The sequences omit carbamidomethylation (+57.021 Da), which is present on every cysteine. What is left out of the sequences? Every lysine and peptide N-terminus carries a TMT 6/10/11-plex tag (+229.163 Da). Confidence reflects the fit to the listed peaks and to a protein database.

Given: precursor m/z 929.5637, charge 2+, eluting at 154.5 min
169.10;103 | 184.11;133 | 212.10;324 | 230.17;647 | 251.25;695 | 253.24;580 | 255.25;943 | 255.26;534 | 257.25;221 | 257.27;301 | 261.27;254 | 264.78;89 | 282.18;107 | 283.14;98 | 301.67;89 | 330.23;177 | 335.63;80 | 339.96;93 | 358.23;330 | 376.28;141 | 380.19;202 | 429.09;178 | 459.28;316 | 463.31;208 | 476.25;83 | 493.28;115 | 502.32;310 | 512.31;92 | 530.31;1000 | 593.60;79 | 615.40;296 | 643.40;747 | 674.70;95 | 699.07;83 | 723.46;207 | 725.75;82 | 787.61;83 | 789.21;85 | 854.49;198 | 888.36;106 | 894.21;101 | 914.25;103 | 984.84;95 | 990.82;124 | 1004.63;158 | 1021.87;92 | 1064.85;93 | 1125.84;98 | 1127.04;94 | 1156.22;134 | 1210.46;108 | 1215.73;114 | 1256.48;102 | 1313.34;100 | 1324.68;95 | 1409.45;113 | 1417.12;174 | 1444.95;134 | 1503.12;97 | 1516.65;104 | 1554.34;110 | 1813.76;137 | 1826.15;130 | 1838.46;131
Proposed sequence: QTALPNPALFLSK
Certainty: 0.99
PTMs: only the fixed ones; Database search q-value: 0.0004; Species: Cyprinodon variegatus; Order not fixed by the main ion series: P5-N6, P7-L9, F10-L11
Peak assignments: 530.31 = b3, 643.40 = b4, 230.17 = cleaved tag, 358.23 = b1, 459.28 = b2, 502.32 = a3, 615.40 = a4, 463.31 = y2, 723.46 = y4, 380.19 = int(PNPA), 854.49 = b6, 330.23 = a1, 1004.63 = y7, 376.28 = y1, 493.28 = int(PNPAL), 1215.73 = y9, 282.18 = int(ALP), 283.14 = int(NPA), 512.31 = b3-H2O

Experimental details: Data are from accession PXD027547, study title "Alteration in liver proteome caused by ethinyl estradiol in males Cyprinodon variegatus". The sample analysed here came from Cyprinodon variegatus. Peptides were generated by digestion with trypsin. Spectrometer: LTQ Orbitrap Elite.